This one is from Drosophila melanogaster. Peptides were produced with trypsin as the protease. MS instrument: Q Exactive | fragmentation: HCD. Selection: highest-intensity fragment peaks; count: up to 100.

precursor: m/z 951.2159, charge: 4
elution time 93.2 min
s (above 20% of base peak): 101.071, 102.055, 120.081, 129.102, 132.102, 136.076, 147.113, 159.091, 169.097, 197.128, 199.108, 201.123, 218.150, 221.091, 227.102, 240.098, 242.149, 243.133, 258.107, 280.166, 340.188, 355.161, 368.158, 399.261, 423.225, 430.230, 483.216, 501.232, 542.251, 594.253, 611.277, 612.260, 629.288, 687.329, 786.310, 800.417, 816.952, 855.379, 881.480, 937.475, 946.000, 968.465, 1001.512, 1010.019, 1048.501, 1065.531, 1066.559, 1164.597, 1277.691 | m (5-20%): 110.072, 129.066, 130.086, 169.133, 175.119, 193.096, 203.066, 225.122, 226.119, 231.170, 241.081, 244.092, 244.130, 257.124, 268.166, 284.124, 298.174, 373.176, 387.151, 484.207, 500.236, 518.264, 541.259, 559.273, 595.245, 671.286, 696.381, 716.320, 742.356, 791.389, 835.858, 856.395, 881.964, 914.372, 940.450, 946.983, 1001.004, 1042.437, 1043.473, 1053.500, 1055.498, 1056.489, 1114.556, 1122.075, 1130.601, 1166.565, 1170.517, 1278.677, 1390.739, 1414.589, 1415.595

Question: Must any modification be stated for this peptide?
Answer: No, nothing to report.

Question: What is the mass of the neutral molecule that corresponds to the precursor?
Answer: 3800.834 Da, from (m/z − 1.00728) × 4.

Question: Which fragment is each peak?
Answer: 147.113 is y1; 218.150 is y2; 430.230 is y4; 559.273 is y5; 687.329 is y6; 800.417 is y7; 937.475 is y8; 1065.531 is y9; 1164.597 is y10; 1277.691 is y11; 816.952 is y14++; 881.480 is y15++; 946.000 is y16++; 1010.019 is y17++; 1066.559 is y18++; 1130.601 is y19++; 244.130 is b2; 373.176 is b3; 501.232 is b4; 629.288 is b5; 855.379 is b7; 968.465 is b8; 1055.498 is b9; 1170.517 is b10; 1414.589 is b12; 835.858 is b14++; 129.102 is y1-H2O; 130.086 is y1-NH3; 201.123 is y2-NH3; 541.259 is y5-H2O; 542.251 is y5-NH3; 1048.501 is y9-NH3; 1001.004 is y17-H2O++; 1001.512 is y17-NH3++; 1122.075 is y19-NH3++; 226.119 is b2-H2O; 227.102 is b2-NH3; 355.161 is b3-H2O; 483.216 is b4-H2O; 484.207 is b4-NH3; 611.277 is b5-H2O; 612.260 is b5-NH3; 203.066 is int SD; 225.122 is int EL-H2O; 240.098 is int EQ-H2O; 242.149 is int QL; 243.133 is int EL; 244.092 is int DQ; 257.124 is int QQ; 258.107 is int EQ; 284.124 is int PDA; 340.188 is int PEL; 387.151 is int QEE; 500.236 is int LQEE; 671.286 is int PELSDE; 101.071 is Q immonium; 102.055 is E immonium; 110.072 is H immonium; 1415.595 is b12 isotope

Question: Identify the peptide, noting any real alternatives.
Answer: DKEQQPELSDEDQQLQEELELLVQHLQEPDAK, probability 0.99

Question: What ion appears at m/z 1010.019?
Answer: The ion at m/z 1010.019 is y17++, corresponding to the last 17 residues (QEELELLVQHLQEPDAK), charge 2+.